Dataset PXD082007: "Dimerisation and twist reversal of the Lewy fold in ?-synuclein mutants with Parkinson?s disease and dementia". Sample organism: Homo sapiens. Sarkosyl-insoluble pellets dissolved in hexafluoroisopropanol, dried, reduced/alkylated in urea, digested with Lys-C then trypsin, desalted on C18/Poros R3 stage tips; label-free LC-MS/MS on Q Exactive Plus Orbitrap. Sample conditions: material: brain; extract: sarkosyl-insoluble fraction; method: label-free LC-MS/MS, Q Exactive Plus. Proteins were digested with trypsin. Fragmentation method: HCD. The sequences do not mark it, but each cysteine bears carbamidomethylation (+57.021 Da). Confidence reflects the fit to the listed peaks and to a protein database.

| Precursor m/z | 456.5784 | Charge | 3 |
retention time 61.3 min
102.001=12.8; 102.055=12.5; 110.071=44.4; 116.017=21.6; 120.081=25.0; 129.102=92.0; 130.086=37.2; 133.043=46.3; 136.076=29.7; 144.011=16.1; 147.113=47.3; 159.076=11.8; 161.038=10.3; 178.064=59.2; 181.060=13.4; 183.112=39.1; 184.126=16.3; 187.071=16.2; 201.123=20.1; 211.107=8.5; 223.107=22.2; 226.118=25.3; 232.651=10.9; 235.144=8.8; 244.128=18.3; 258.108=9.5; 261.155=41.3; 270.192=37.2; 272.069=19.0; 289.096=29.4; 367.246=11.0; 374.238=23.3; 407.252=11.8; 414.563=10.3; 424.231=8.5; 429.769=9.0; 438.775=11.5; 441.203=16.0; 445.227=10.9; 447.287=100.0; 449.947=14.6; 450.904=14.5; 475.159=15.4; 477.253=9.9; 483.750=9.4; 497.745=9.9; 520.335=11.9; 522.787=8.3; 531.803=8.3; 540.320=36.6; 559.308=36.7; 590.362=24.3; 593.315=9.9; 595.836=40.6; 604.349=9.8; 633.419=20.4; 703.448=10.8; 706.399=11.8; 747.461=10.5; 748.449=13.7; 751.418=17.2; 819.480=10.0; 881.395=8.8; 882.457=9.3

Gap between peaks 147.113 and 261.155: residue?
Gap of 114.042 observed, consistent with residue mass 114.043 for asparagine (N).

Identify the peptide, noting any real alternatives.
CQADIRHILNK (99%)

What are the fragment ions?
imm(H) 110.071
y1-H2O 129.102
y1-NH3 130.086
a1 133.043
y1 147.113
internal AD-CO 159.076
internal AD 187.071
y2-NH3 244.128
y2 261.155
internal IR 270.192
b2-NH3 272.069
b2 289.096
y3 374.238
internal IRH 407.252
y7-NH3^2 438.775
b7^2 441.203
y7^2 447.287
precursor-NH3^3 450.904
b4 475.159
b8^2 497.745
internal IRHI 520.335
y9-NH3^2 531.803
y9^2 540.320
y10-NH3^2 595.836
y10^2 604.349
b7 881.395